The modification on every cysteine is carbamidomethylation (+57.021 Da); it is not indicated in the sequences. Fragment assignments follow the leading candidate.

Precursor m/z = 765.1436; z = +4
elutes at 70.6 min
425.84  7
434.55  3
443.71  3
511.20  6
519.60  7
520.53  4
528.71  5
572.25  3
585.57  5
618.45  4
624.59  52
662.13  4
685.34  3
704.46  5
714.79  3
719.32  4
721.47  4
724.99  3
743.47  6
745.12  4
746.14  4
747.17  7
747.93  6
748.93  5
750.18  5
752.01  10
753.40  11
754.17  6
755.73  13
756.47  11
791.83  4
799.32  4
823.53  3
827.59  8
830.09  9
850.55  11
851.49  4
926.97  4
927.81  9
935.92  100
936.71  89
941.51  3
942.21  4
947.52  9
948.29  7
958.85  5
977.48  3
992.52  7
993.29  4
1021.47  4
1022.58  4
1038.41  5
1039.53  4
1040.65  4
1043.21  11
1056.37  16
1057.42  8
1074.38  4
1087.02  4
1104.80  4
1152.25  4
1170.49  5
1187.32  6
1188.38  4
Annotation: y7 (753.40), y8 +P (850.55), y15++ (830.09), y17++ +PD (935.92), y17+++ (624.59), y18++ +I (992.52), y19++ +T (1043.21), b6 (572.25), b7 +I (685.34), b8 +N (799.32), b11 +SST (1074.38), y17-NH3++ (927.81), b11-H2O (1056.37), y8 isotope (851.49)
Putative peptide: SPSGNEINSSTIPDNHPVLNK[+6.0201]PALESEAK[+6.0201] [fairly confident, 90%]
Chemical formula: C117[13C]12H209N37O48
Calculated mass: 3056.5453 Da
Mass error: -0.0 ppm
Bonds covered: 9 of 28
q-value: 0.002
Species: Saccharomyces cerevisiae
Neutral mass: 3056.545 Da

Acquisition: Sample species: Saccharomyces cerevisiae. The sample: run type: fraction series; material: mother cells; time: one synchronized cell cycle from virgin G1 cells; fraction: 6. Proteins were subjected to digestion with trypsin. The instrument was LTQ Orbitrap. Fragment tolerance: 0.5 m/z.